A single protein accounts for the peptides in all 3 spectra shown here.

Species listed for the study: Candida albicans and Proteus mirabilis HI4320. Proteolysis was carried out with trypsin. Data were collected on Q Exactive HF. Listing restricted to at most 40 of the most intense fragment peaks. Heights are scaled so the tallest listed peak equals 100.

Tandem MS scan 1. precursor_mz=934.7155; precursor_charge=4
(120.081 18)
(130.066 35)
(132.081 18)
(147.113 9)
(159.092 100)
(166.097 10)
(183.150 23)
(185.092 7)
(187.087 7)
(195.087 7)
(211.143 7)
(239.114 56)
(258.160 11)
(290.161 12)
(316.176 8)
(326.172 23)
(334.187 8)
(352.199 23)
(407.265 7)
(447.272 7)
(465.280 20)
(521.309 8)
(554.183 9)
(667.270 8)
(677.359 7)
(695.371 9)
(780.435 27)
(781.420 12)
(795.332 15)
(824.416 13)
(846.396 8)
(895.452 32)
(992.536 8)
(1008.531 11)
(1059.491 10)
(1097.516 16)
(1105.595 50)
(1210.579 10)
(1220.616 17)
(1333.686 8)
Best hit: HTIITEESGELLGEDHDIQWVIDPLDGTTNFIK - 99%
Interpreted peaks: 120.081 Imm-F, 147.113 y1, 159.092 Imm-W, 183.150 int(PL-CO), 211.143 int(PL), 239.114 b2, 326.172 int(IDP), 334.187 b3-H2O, 352.199 b3, 407.265 y3, 447.272 b4-H2O, 465.280 b4, 521.309 y4, 677.359 b6-H2O, 695.371 b6, 780.435 y7, 824.416 b7, 895.452 y8, 1008.531 y9, 1059.491 b19(2+), 1097.516 b10, 1105.595 y10, 1210.579 b11, 1220.616 y11, 1333.686 y12

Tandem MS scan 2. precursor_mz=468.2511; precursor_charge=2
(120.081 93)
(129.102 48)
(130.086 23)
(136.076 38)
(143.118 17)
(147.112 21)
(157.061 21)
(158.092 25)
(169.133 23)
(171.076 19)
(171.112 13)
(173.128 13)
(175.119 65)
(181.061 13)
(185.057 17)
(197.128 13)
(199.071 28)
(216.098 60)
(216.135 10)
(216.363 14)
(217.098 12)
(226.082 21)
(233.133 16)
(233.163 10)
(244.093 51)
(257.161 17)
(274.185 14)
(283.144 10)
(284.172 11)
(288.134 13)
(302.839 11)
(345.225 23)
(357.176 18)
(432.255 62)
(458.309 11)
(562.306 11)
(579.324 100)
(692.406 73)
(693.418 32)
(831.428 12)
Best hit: NELFSAVR - 99%
Interpreted peaks: 120.081 Imm-F, 143.118 int(AV-CO), 158.092 y1-NH3, 171.112 int(AV), 175.119 y1, 216.098 a2, 226.082 b2-H2O, 244.093 b2, 257.161 y2-NH3, 274.185 y2, 345.225 y3, 357.176 b3, 432.255 y4, 579.324 y5, 692.406 y6

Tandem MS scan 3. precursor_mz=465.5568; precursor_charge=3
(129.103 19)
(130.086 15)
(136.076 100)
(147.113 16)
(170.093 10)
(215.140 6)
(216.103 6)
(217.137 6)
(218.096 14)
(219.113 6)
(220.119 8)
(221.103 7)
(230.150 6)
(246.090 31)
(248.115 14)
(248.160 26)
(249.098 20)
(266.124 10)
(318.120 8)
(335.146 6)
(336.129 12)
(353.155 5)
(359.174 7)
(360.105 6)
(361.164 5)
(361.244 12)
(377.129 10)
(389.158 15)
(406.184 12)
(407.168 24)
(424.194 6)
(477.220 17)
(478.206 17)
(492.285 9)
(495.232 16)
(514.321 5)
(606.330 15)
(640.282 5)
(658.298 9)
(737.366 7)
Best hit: QHSAAYMNMLTK - 99%
Interpreted peaks: 129.103 y1-H2O, 130.086 y1-NH3, 136.076 Imm-Y, 147.113 y1, 215.140 int(LT), 218.096 int(MN-CO), 230.150 y2-H2O, 246.090 int(MN), 248.115 b5(2+), 248.160 y2, 249.098 b2-NH3, 266.124 b2, 335.146 b3-H2O, 336.129 b3-NH3, 353.155 b3, 359.174 int(NML), 361.244 y3, 377.129 int(MNM), 406.184 b4-H2O, 407.168 b4-NH3, 424.194 b4, 477.220 b5-H2O, 478.206 b5-NH3, 492.285 y4, 495.232 b5, 606.330 y5, 640.282 b6-H2O, 658.298 b6, 737.366 y6

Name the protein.
Inositol-1-monophosphatase (suhB, B4EZV1, Proteus mirabilis).

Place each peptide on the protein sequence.
HTIITEESGELLGEDHDIQWVIDPLDGTTNFIK (62-94), NELFSAVR (122-129), QHSAAYMNMLTK (163-174).

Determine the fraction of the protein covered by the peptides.
The protein has 267 residues and they cover 53 of them (20%).